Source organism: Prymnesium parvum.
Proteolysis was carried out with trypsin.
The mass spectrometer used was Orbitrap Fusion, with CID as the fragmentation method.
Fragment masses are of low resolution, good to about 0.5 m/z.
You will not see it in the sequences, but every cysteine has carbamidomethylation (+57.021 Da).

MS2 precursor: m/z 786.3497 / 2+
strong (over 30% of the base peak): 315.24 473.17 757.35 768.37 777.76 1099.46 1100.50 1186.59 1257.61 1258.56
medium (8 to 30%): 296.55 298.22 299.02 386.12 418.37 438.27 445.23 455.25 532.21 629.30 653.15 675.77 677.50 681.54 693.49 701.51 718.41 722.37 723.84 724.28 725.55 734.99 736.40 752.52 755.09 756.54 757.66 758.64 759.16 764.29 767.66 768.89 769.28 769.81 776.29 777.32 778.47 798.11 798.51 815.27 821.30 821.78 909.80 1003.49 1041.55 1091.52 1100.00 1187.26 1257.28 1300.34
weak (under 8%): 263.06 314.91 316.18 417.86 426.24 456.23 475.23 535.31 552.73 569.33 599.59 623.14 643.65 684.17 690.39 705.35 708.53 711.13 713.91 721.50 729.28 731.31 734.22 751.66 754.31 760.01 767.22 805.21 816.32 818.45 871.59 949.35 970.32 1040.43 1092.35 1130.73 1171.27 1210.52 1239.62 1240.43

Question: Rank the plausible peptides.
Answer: WQASPMNPQNGGER (99%)

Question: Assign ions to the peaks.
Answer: 418.37 = y4, 532.21 = y5, 757.35 = y7, 871.59 = y8, 1099.46 = y10, 1186.59 = y11, 1257.61 = y12, 629.30 = y12++, 693.49 = y13++, 315.24 = b2, 386.12 = b3, 473.17 = b4, 701.51 = b6, 815.27 = b7, 1040.43 = b9, 1239.62 = y12-H2O, 298.22 = b2-NH3, 455.25 = b4-H2O, 684.17 = b6-NH3, 445.23 = a4, 777.76 = parent-H2O++, 816.32 = b7 13C, 1240.43 = y12-H2O 13C, 1258.56 = y12 13C

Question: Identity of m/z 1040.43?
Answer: The signal at m/z 1040.43 corresponds to b9, namely the first 9 residues (WQASPMNPQ), charge 1+.

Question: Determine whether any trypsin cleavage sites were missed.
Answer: There are none.

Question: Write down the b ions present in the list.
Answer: b2, b3, b4, b6, b7 and b9.

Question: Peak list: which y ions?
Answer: y4, y5, y7, y8, y10, y11, y12 and y13.